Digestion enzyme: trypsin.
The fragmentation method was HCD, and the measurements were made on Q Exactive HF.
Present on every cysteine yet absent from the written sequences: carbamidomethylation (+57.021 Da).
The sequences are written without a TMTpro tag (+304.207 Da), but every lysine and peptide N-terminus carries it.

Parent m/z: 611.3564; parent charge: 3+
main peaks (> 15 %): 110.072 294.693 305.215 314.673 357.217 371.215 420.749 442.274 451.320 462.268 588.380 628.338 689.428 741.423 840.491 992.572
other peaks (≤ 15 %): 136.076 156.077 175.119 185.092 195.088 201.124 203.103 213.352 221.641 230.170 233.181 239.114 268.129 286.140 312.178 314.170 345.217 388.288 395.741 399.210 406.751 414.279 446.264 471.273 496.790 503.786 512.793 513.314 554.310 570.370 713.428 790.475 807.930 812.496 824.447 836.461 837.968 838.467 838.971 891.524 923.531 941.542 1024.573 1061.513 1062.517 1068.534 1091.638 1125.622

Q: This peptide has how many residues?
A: Residue count: 11.

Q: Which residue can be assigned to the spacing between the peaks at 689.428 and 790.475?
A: The residue matching the gap of 101.047 is threonine (T), residue mass 101.048.

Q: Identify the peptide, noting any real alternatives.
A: {"HADIVTTTTHK": "confident, 99%"}

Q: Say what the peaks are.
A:
y1	451.320
y2	588.380
y2++	294.693
y3	689.428
y3++	345.217
y4	790.475
y4++	395.741
y5	891.524
y5++	446.264
y6	992.572
y6++	496.790
y7	1091.638
b1	442.274
b1++	221.641
b2	513.314
b3	628.338
b3++	314.673
b4	741.423
b4++	371.215
b5	840.491
b5++	420.749
b6	941.542
b6++	471.273
y2-H2O	570.370
b6-H2O	923.531
b6-H2O++	462.268
b7-H2O	1024.573
b7-H2O++	512.793
b8-H2O	1125.622
a1	414.279
a4	713.428
a5	812.496
internal-TT-H2O	185.092
internal-VT	201.124
internal-TT	203.103
internal-TH	239.114
imm. H	110.072
whole tag	305.215

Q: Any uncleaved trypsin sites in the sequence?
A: Zero missed sites.

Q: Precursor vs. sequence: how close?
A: Calc. m/z 611.3556, error +1.4 ppm.

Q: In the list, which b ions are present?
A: b1, b2, b3, b4, b5 and b6.

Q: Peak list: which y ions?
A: y1, y2, y3, y4, y5, y6 and y7.